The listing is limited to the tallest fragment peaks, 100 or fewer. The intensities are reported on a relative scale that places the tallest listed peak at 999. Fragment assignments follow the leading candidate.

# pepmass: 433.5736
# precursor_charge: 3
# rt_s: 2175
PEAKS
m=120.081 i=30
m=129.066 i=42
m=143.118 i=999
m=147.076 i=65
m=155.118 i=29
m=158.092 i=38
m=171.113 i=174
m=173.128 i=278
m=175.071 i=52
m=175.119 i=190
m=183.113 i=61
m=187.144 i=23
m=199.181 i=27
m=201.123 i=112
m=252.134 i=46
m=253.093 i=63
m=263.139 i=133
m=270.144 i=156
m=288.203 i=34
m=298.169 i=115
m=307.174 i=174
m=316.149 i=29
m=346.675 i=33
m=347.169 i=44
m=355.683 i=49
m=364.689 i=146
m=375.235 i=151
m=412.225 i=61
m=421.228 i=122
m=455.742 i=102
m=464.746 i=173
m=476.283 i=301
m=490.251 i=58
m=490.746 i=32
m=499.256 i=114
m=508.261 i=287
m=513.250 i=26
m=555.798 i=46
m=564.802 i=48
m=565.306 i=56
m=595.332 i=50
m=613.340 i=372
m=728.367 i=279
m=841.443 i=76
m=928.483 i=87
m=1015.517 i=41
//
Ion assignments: {"y1+": 175.119, "y2+": 288.203, "y3+": 375.235, "y4+": 476.283, "y5+": 613.340, "y5++": 307.174, "y6+": 728.367, "y6++": 364.689, "y7++": 421.228, "y8+": 928.483, "y8++": 464.746, "y9+": 1015.517, "y9++": 508.261, "y10++": 564.802, "b2+": 171.113, "y1-NH3+": 158.092, "y5-H2O+": 595.332, "y5-H2O++": 298.169, "y6-H2O++": 355.683, "y8-H2O++": 455.742, "y9-H2O++": 499.256, "y10-H2O++": 555.798, "a2+": 143.118, "internal SS-CO": 147.076, "internal LS-CO": 173.128, "internal SS": 175.071, "internal LS-H2O": 183.113, "internal LS": 201.123, "internal DH": 253.093, "internal SLD": 316.149, "y10++ isotope": 565.306}
Rank 1: GLLSSLDHTSIR, probability 0.99
Modifications: none
Monoisotopic mass: 1297.6990 Da
Error: -0.0 ppm
Intensity explained: 85%
Backbone bonds with an ion: 10 of 11
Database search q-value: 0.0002
Order not fixed by the main ion series: G1-L2

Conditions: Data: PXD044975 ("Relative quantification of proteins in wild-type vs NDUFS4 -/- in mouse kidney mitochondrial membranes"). The sample under study is from Mus musculus. Kidney mitochondrial membranes (20 µg) digested with trypsin in 0.5% deoxycholate for 48 h; deoxycholate removed by ethyl acetate extraction; nano C18 reverse-phase LC, 84 min gradient; Q Exactive Plus, HCD top-10 DDA, label-free. Sample conditions: material: kidney mitochondrial membranes; genotype: wild type; health: healthy; time: age 4-5 weeks. The protease used was trypsin. Fragmentation was carried out by HCD.